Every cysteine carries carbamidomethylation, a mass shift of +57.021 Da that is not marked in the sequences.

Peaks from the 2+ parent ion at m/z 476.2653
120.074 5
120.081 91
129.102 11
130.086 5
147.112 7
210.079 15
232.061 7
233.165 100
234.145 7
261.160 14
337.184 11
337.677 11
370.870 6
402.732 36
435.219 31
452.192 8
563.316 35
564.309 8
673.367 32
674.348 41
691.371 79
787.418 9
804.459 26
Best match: FLQKNSSK 0.99
Modifications: none; Molecular formula: C42H70N12O13; Protein match: Malonyl-CoA-acyl carrier protein transacylase, mitochondrial (MCAT, Q8IVS2); Location: 247-254; Observed mass: 950.516 Da; Residues the ladder does not order: N5-S6
Labelled peaks: imm(F) = 120.081 | y1-H2O = 129.102 | y1-NH3 = 130.086 | y1 = 147.112 | a2 = 233.165 | y2 = 234.145 | b2 = 261.160 | y6-H2O 2+ = 337.184 | y6-NH3 2+ = 337.677 | y7 2+ = 402.732 | y4 = 435.219 | y5 = 563.316 | y6-H2O = 673.367 | y6-NH3 = 674.348 | y6 = 691.371 | b7-H2O = 787.418 | y7 = 804.459

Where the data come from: Species sampled: Homo sapiens. Proteins were proteolysed with trypsin. The fragments were produced by HCD.